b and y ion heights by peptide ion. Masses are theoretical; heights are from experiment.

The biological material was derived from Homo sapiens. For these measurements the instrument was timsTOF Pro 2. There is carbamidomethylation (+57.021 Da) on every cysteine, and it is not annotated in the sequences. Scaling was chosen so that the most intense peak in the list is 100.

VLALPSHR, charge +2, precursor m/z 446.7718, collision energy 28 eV
284.1969 -> 42 b3 | 496.2627 -> 100 y4 | 609.3467 -> 53 y5 | 680.3839 -> 94 y6 | 793.4679 -> 26 y7

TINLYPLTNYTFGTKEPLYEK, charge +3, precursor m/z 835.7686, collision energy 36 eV
215.1390 -> 32 b2 | 276.1554 -> 30 y2 | 329.1819 -> 44 b3 | 442.2660 -> 83 b4 | 605.3293 -> 85 b5 | 606.3190 -> 40 y10^2+ |
649.3555 -> 38 y5 | 778.3981 -> 36 y6 | 845.9198 -> 46 y14^2+ | 902.4618 -> 30 y15^2+ | 906.4931 -> 29 y7 | 916.5139 -> 19 b8 |
950.9882 -> 90 y16^2+ | 1032.5199 -> 38 y17^2+ | 1034.0435 -> 8 b18^2+ | 1089.0619 -> 100 y18^2+ | 1146.0834 -> 42 y19^2+ | 1312.6783 -> 10 y11 |
1589.7845 -> 24 y13

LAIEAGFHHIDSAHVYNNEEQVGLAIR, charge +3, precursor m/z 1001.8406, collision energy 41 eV
646.3251 -> 70 b12^2+ | 750.3731 -> 75 b14^2+ | 799.9073 -> 83 b15^2+ | 839.4410 -> 42 b8 | 885.5153 -> 63 y8 | 957.9689 -> 86 y17^2+ |
995.4819 -> 88 b18^2+ | 1083.0403 -> 74 y19^2+ | 1124.5245 -> 52 b20^2+ | 1238.0880 -> 61 b22^2+ | 1242.6437 -> 74 y11 | 1289.1333 -> 100 y23^2+ |
1504.7754 -> 26 y13

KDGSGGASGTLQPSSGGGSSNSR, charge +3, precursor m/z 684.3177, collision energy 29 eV
404.6808 -> 97 y9^2+ | 496.7232 -> 100 y11^2+ | 530.2569 -> 83 b12^2+ | 560.7525 -> 69 y12^2+ | 660.2947 -> 31 b8 | 721.3223 -> 54 y8 |
808.3544 -> 63 y9 | 818.3639 -> 26 b10 | 895.3864 -> 80 y10 | 895.4010 -> 63 b21^2+ | 931.4479 -> 74 b11 | 992.4391 -> 52 y11 |
1059.5065 -> 62 b12

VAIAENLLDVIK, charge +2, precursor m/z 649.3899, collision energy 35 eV
355.2340 -> 62 b4 | 359.2653 -> 52 y3 | 474.2922 -> 80 y4 | 484.2766 -> 66 b5 | 587.3763 -> 52 y5 | 700.4603 -> 100 y6 |
711.4036 -> 53 b7 | 814.5033 -> 55 y7 | 939.5146 -> 70 b9 | 943.5459 -> 83 y8 | 1014.5830 -> 38 y9 | 1127.6670 -> 87 y10 |
1198.7042 -> 38 y11

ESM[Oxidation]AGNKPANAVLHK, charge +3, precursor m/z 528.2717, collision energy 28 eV
496.3242 -> 48 y4 | 567.3613 -> 59 y5 | 574.8304 -> 38 y11^2+ | 610.3489 -> 75 y12^2+ | 683.8666 -> 100 y13^2+ | 752.4413 -> 54 y7 |
849.4941 -> 46 y8 | 977.5891 -> 17 y9

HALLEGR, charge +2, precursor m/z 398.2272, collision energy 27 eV
209.1033 -> 37 b2 | 232.1404 -> 38 y2 | 322.1874 -> 22 b3 | 361.1830 -> 44 y3 | 474.2671 -> 31 y4 | 564.3140 -> 22 b5 |
587.3511 -> 79 y5 | 621.3355 -> 20 b6 | 658.3882 -> 100 y6

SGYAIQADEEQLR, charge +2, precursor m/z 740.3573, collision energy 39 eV
308.1241 -> 60 b3 | 379.1612 -> 59 b4 | 492.2453 -> 62 b5 | 545.3042 -> 76 y4 | 674.3468 -> 39 y5 | 691.3409 -> 74 b7 |
789.3737 -> 62 y6 | 860.4108 -> 39 y7 | 935.4105 -> 55 b9 | 988.4694 -> 100 y8 | 1101.5535 -> 38 y9 | 1172.5906 -> 71 y10 |
1392.6754 -> 44 y12

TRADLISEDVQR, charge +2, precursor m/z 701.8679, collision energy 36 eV
402.2459 -> 81 y3 | 444.2201 -> 38 b4 | 517.2729 -> 100 y4 | 646.3155 -> 47 y5 | 757.4203 -> 54 b7 | 959.5156 -> 55 y8 |
1001.4898 -> 72 b9 | 1145.5797 -> 42 y10

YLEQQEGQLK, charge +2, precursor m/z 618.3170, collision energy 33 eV
260.1969 -> 27 y2 | 277.1547 -> 35 b2 | 388.2554 -> 33 y3 | 406.1973 -> 24 b3 | 445.2769 -> 38 y4 | 534.2559 -> 16 b4 |
574.3195 -> 32 y5 | 662.3144 -> 20 b5 | 702.3781 -> 19 y6 | 791.3570 -> 26 b6 | 830.4366 -> 57 y7 | 959.4792 -> 100 y8 |
976.4371 -> 28 b8 | 1072.5634 -> 50 y9

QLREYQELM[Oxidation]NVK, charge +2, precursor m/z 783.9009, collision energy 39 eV
360.2242 -> 97 y3 | 398.2510 -> 84 b3 | 1060.5422 -> 100 b8 | 1207.5776 -> 42 b9 | 1420.6890 -> 83 b11

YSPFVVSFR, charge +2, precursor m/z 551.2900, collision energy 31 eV
251.1026 -> 57 b2 | 409.2194 -> 93 y3 | 508.2878 -> 65 y4 | 607.3562 -> 46 y5 | 693.3607 -> 74 b6 | 754.4246 -> 56 y6 |
851.4774 -> 100 y7 | 927.4611 -> 6 b8 | 938.5094 -> 72 y8